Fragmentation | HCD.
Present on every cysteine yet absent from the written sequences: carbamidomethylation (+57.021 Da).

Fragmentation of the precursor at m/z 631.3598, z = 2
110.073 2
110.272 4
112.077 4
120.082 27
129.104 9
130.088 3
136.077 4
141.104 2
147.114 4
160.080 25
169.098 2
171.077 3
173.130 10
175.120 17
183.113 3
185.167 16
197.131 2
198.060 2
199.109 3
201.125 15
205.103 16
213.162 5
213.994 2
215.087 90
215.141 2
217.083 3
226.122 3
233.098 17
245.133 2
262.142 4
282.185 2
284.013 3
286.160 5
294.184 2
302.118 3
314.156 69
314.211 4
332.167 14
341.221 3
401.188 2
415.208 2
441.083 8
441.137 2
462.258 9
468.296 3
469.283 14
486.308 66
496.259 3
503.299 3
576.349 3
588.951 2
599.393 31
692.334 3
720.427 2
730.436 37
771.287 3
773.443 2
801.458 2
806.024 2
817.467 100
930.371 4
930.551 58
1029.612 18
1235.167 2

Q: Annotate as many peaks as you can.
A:
  175.120 y1 +R
  486.308 y4 +PTL
  599.393 y5 +L
  730.436 y6 +M
  817.467 y7 +S
  930.551 y8 +L
  1029.612 y9 +V
  233.098 b2 +MT
  332.167 b3 +V
  468.296 y4-H2O
  469.283 y4-NH3
  215.087 b2-H2O
  314.156 b3-H2O
  205.103 a2
  173.130 internal TV-CO
  183.113 internal TV-H2O
  185.167 internal VL-CO
  197.131 internal TL-H2O
  199.109 internal PT
  201.125 internal TV
  213.162 internal VL
  215.141 internal TL
  245.133 internal ML
  314.211 internal TVL

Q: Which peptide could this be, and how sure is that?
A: MTVLSMLPTLR
Posterior probability: 99%
Could also be: nothing close

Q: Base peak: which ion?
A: The signal at m/z 817.467 is annotated y7: the last 7 residues (SMLPTLR), charge 1+.